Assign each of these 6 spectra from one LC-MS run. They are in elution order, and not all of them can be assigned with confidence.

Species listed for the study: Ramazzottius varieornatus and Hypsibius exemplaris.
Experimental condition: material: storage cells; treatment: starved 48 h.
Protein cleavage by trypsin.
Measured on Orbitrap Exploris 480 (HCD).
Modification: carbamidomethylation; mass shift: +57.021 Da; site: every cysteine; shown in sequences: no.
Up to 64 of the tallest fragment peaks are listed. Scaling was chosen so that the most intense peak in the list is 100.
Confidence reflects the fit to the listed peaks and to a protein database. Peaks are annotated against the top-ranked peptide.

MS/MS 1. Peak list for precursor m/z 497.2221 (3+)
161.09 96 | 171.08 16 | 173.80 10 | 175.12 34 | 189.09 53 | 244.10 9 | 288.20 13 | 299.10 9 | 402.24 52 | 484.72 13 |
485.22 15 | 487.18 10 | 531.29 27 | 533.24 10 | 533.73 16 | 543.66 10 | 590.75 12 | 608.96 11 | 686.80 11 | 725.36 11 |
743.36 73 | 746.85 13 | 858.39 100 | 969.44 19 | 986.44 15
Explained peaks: y7 = 858.39, a2 = 161.09, y6 = 743.36, b2 = 189.09, y3 = 402.24, y1 = 175.12, y4 = 531.29, y8-NH3 = 969.44, b2-H2O = 171.08, y8 = 986.44, y8-NH3 2+ = 485.22, y2 = 288.20, y8-H2O 2+ = 484.72, y6-H2O = 725.36, b5-NH3 = 487.18
Sequence: TSSNNQDET[Dehydrated]ENLR, probability 0.55; else TSSNNQDE[Dehydrated]TENLR, probability 0.30
From protein: Vitellogenin (RvY_01073-1, A0A1D1UL42)
Residues: 596-608
Taxon: Ramazzottius varieornatus
Measured neutral mass: 1488.644 Da

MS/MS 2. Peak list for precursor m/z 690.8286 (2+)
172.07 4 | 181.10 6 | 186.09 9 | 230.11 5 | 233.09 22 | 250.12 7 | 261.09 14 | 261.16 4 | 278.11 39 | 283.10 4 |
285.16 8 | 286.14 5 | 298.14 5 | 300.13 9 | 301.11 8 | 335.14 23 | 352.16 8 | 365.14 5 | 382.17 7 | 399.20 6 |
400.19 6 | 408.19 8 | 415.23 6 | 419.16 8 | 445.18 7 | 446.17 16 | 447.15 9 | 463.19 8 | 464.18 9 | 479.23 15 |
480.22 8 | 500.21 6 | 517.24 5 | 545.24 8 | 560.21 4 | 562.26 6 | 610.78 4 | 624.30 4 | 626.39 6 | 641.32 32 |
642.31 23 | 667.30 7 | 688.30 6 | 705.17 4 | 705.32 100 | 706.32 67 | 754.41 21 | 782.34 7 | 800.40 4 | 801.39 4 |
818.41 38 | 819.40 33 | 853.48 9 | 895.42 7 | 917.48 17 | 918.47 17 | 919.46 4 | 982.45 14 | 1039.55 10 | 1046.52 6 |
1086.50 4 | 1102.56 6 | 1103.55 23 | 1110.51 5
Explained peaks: y6 = 705.32, b2 = 278.11, y7 = 818.41, y6-CH4SO = 641.32, b3 = 335.14, y10 = 1103.55, y7-CH4SO = 754.41, y8 = 917.48, b4-H2O = 446.17, y4 = 479.23, b2-NH3 = 261.09, y10-CH4SO = 1039.55, b4-NH3 = 447.15, b4 = 464.18, y8-CH4SO = 853.48, b5-H2O = 545.24, y3 = 408.19, internal NGQ[Deamidated] = 301.11, a2 = 250.12, y6-NH3 = 688.30, y9 = 1046.52, y4-CH4SO = 415.23, internal NGQ[Deamidated]V = 400.19, internal GQ[Deamidated]V = 286.14, internal PEA = 298.14, y2 = 261.16, internal NG = 172.07, y7-NH3 = 801.39, y10-NH3 = 1086.50, y7-H2O = 800.40
Sequence: YNGQ[Deamidated]VLPEAM[Oxidation]NK, probability 0.80
Measured neutral mass: 1379.643 Da

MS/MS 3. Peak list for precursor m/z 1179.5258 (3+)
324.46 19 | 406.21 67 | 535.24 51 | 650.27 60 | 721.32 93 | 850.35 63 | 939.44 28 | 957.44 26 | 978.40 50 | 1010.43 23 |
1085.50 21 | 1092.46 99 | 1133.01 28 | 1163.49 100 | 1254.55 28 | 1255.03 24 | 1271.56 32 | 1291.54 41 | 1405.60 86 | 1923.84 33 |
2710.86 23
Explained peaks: y11 = 1163.49, y10 = 1092.46, y7 = 721.32, y13 = 1405.60, y4 = 406.21, y8 = 850.35, y6 = 650.27, y5 = 535.24, y9 = 978.40, y12 = 1291.54, y19 = 1923.84, b14 = 1271.56, b10-H2O = 939.44, y24 2+ = 1133.01, y27 2+ = 1254.55, b10 = 957.44, b12 = 1085.50
Sequence: TQQSQGQGAAAGN[Deamidated]AGAGGVGSSSSLNQANQEADESGSR at M+1, probability 0.90
Chemical formula: C135H219N49O63
From protein: Uncharacterized protein (RvY_08490-2, A0A1D1VF63)
Residues: 36-73
Taxon: Ramazzottius varieornatus
Measured neutral mass: 3535.556 Da (M+1 peak)

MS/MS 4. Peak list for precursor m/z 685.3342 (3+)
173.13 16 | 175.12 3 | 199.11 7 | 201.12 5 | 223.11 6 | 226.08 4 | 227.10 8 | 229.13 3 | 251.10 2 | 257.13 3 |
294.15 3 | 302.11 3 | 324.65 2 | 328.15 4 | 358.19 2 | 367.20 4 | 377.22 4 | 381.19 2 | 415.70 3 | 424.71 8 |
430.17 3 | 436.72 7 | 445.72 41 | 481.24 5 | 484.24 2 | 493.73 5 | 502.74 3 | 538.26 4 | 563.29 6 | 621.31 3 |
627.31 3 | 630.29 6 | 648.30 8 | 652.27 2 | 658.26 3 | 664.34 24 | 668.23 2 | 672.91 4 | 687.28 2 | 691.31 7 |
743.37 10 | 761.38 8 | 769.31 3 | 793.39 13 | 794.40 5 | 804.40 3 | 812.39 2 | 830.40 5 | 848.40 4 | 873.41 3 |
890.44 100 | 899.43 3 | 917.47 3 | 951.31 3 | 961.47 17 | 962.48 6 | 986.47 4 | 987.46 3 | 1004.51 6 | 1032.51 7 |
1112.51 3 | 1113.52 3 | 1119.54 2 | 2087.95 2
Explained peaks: y7 = 890.44, y7 2+ = 445.72, y5 = 664.34, y8 = 961.47, a2 = 173.13, y6 = 793.39, b6-H2O = 743.37, b5 = 648.30, internal PE = 227.10, b6 = 761.38, y7-H2O 2+ = 436.72, y9 = 1032.51, internal PE-CO = 199.11, y4 = 563.29, b5-H2O = 630.29, b2 = 201.12, b7-H2O = 830.40, y8 2+ = 481.24, y3 = 377.22, internal PET = 328.15, b7 = 848.40, y1 = 175.12, y7-NH3 = 873.41, y10 = 1119.54
Sequence: SLQW[Dioxidation]TISSSAAPETWTTR, probability 0.85
Chemical formula: C89H136N24O32
From protein: Vitellogenin (RvY_01073-1, A0A1D1UL42)
Residues: 1289-1306
Taxon: Ramazzottius varieornatus
Measured neutral mass: 2052.981 Da

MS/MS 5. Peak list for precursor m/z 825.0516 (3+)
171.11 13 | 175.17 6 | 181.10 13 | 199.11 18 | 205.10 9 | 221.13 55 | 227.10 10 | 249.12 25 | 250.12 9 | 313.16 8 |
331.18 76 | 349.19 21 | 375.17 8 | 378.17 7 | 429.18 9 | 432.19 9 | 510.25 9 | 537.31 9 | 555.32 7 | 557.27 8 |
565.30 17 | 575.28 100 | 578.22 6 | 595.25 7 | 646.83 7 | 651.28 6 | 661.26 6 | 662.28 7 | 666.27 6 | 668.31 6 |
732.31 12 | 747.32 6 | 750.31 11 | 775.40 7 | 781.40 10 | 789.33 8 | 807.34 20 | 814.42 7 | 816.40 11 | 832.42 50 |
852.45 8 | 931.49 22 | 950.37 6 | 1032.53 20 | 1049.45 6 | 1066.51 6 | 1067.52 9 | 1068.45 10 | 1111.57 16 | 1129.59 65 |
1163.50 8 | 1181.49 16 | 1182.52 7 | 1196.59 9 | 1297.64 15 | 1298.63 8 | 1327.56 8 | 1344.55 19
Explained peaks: y4 = 575.28, y2-H2O = 331.18, y10 = 1129.59, a2 = 221.13, y7 = 832.42, b2 = 249.12, y8 = 931.49, y2 = 349.19, y9 = 1032.53, b8 = 807.34, b12 = 1344.55, internal PT = 199.11, y10 2+ = 565.30, b11 = 1181.49, y10-H2O = 1111.57, internal PT-CO = 171.11, internal PT-H2O = 181.10, b7-H2O = 732.31, b7 = 750.31, internal PE = 227.10, internal GPYN = 432.19, internal PEW[Oxidation] = 429.18, b8-H2O = 789.33, y4-H2O = 557.27, internal PYN = 375.17, y6 = 775.40, y11 2+ = 646.83, b3 = 378.17, b10-H2O = 1049.45, b6-H2O = 661.26
Sequence: TFEGPM[Oxidation]AGPYNYPTVGSIPEW[Oxidation]K, probability 0.70
Measured neutral mass: 2472.133 Da

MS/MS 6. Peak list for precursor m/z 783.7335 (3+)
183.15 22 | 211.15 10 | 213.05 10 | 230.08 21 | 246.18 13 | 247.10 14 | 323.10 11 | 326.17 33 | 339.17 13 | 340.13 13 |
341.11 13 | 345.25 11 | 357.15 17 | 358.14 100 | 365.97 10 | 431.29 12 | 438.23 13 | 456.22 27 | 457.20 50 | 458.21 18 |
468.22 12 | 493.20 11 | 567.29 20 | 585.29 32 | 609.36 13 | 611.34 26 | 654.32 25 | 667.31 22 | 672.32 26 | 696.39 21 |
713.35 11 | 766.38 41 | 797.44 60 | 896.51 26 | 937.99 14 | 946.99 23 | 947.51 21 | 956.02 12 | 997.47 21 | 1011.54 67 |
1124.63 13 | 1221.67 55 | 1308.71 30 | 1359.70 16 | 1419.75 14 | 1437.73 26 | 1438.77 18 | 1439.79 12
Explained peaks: b3 = 358.14, y9 = 1011.54, y7 = 797.44, y11 = 1221.67, b4 = 457.20, internal PID = 326.17, internal PTGTVE = 585.29, y12 = 1308.71, y11 2+ = 611.34, y13 = 1437.73, y8 = 896.51, y18 2+ = 946.99, internal PI-CO = 183.15, y6 = 696.39, b2 = 230.08, y18-H2O 2+ = 937.99, y13-H2O = 1419.75, y2 = 246.18, y5 = 609.36, b3-NH3 = 341.11, b3-H2O = 340.13, y3 = 345.25, internal PI = 211.15, b2-NH3 = 213.05
Sequence: NN[Deamidated]QVPTGTVESPIDVTSTYVVK, probability 0.70; else N[Deamidated]NQVPTGTVESPIDVTSTYVVK, probability 0.30
From protein: Vitellogenin (RvY_01073-1, A0A1D1UL42)
Residues: 1630-1651
Taxon: Ramazzottius varieornatus
Measured neutral mass: 2348.179 Da